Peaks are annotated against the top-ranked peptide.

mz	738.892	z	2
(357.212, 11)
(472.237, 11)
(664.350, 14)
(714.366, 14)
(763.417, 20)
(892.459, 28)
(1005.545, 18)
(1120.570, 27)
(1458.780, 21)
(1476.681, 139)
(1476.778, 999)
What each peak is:
ion	m/z
y5	664.350
y6	763.417
y7	892.459
y8	1005.545
y9	1120.570
b3	357.212
b4	472.237
b6	714.366
precursor	1476.778
Rank 1: DKLDLEVTDSK(+86.04)K
Match probability: 0.35
Other possibilities: another sequence or form [0.65]
Precursor neutral mass: 1475.769 Da

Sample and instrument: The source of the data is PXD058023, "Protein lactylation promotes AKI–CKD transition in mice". The sample was sourced from Mus musculus. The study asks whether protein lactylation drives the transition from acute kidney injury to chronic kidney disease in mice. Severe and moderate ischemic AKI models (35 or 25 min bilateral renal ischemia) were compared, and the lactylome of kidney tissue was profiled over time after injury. Proteins were cut into peptides with trypsin. Instrument of acquisition: timsTOF Pro. Fragment m/z values are singly charged equivalents where a charge could be assigned, and as recorded otherwise.